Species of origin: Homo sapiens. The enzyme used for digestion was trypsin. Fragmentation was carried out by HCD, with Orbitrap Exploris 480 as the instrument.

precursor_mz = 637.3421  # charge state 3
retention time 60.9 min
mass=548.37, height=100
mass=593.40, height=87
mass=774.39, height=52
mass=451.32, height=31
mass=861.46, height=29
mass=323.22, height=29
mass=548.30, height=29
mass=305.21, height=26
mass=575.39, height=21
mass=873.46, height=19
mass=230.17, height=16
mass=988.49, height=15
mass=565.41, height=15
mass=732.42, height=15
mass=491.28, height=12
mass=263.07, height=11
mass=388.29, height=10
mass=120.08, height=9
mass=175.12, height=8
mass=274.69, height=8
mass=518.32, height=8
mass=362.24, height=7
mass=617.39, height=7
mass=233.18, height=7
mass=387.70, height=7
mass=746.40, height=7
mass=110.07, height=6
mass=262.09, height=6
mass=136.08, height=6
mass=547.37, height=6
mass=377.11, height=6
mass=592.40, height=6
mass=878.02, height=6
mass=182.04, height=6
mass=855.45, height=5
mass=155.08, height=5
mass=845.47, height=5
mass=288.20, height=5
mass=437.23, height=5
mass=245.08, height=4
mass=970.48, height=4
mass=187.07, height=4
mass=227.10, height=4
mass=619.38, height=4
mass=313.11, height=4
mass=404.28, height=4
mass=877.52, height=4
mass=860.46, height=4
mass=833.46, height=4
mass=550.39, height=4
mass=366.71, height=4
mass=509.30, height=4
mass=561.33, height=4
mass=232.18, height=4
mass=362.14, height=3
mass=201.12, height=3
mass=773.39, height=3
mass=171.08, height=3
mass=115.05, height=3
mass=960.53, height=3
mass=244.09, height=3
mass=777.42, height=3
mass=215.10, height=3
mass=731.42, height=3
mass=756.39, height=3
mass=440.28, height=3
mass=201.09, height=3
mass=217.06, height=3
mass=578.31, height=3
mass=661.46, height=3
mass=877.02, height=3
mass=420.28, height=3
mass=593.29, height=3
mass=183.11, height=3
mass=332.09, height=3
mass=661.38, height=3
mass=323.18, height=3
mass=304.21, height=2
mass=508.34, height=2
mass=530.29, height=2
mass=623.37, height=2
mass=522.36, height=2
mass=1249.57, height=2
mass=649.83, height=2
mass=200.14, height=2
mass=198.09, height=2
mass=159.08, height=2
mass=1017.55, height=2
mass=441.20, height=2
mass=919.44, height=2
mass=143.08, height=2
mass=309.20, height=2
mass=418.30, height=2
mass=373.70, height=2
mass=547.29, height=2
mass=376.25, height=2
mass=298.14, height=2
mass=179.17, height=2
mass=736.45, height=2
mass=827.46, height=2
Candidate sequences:
* [TMTpro]-GEGPEVDM[Oxidation]NLPK[TMTpro], probability 99%
Molecular formula: C70[13C]14H138N16[15N]4O27S
Theoretical neutral mass: 1909.0112 Da
Matched intensity: 41%
Bond coverage: 9 of 11
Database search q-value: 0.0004
Protein: Neuroblast differentiation-associated protein AHNAK (AHNAK, Q09666)
Organism: Homo sapiens
Precursor neutral mass: 1909.004 Da
Residues the ladder does not order: P4-E5, M8-N9
Peak labels: 274.69: y2²⁺, 305.21: intact tag, 362.14: int. VDM[Oxidation], 362.24: b1, 377.11: int. DM[Oxidation]N, 441.20: int. PEVD, 451.32: y1, 491.28: b2, 530.29: b3-H2O, 548.30: b3, 548.37: y2, 661.46: y3, 746.40: a5, 756.39: b5-H2O, 774.39: b5, 845.47: a6, 855.45: b6-H2O, 873.46: b6, 970.48: b7-H2O, 988.49: b7, 1249.57: b9